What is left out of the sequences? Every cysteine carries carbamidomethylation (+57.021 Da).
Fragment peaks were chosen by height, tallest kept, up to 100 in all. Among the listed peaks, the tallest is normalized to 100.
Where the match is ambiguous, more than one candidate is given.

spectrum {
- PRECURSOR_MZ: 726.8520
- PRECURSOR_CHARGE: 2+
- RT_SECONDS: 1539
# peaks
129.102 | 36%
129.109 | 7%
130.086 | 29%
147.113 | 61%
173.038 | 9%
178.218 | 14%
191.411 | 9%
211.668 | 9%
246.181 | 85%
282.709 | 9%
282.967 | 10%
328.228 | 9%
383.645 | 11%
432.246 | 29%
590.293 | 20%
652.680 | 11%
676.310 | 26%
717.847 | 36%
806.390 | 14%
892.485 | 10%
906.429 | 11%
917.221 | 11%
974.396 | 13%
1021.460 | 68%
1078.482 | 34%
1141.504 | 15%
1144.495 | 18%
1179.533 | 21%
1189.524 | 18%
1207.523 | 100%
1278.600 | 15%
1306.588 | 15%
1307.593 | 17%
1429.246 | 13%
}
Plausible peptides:
#1 [Acetyl]-LRYDTNTDGEVK (80%)
Observed mass: 1451.689 Da
Assignments: y1 147.113, y2 246.181, y4 432.246, y10 1141.504, b4 590.293, b7 906.429, b8 1021.460, b9 1078.482, b10 1207.523, b11 1306.588, y1-H2O 129.102, y1-NH3 130.086, a10 1179.533, a11 1278.600, prec-H2O^2 717.847, b11 iso1 1307.593

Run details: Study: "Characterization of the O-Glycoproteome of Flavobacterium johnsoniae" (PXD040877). Sample from Flavobacterium johnsoniae UW101. Cleaved with trypsin. The instrument used was Orbitrap Fusion Lumos.